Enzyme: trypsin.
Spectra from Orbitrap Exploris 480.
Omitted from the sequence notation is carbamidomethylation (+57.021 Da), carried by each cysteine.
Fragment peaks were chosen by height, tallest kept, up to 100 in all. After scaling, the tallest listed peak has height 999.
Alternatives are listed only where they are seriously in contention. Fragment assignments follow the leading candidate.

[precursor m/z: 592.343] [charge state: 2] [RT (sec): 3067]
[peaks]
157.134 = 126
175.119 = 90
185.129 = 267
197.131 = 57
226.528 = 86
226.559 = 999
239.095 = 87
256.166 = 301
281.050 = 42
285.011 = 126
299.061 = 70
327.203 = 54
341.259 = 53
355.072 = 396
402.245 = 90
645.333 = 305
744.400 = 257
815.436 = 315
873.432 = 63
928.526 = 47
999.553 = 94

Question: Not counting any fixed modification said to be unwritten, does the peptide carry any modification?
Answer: No.

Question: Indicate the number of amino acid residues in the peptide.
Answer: Residue count: 12.

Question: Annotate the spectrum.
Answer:
y1 +R 175.12
y3 +NI 402.25
y6 +GAD 645.33
y7 +V 744.40
y8 +A 815.44
y9 +I 928.53
y10 +A 999.55
b2 +LA 185.13
b3 +A 256.17
a2 157.13
int(AAIA) 327.20

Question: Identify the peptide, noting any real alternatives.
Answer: LAAIAVGADNIR
Certainty: 0.99

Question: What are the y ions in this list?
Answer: y1, y3, y6, y7, y8, y9 and y10.

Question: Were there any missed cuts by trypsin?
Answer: No missed sites.

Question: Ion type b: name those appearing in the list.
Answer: b2 and b3.